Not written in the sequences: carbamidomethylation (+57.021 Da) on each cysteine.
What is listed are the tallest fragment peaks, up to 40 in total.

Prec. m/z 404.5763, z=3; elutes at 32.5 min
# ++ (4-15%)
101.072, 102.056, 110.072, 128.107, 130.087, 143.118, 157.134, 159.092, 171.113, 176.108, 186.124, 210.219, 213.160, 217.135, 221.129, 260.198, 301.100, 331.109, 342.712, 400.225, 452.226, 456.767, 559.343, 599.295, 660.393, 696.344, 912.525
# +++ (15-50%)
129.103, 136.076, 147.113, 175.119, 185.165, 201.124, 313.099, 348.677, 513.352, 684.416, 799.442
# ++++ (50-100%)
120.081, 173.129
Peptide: SIVLDGNPLRK (99%)
Modified residues: none | Calculated monoisotopic mass: 1210.7034 Da | Mass error: +3.0 ppm | Backbone bonds with an ion: 6 of 10 | Protein match: Leucine-rich repeat-containing protein 40-like (LOC116300675, A0A6P8IFH9)
Annotated peaks:
ion	m/z
a2	173.129
y7	799.442
y1-H2O	129.103
b2	201.124
y1	147.113
y6	684.416
y4	513.352
y1-NH3	130.087
y8	912.525
y8^2	456.767
y7^2	400.225
y6^2	342.712

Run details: Material from Actinia fragacea was analysed. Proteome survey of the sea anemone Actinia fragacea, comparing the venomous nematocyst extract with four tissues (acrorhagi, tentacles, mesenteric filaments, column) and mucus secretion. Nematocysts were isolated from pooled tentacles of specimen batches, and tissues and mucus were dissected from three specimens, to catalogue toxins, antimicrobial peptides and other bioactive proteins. Recorded for this sample: extract: SDT buffer protein extract, trypsin digest. Peptides were produced with trypsin as the protease. Fragmentation by HCD; spectra measured on Q Exactive HF.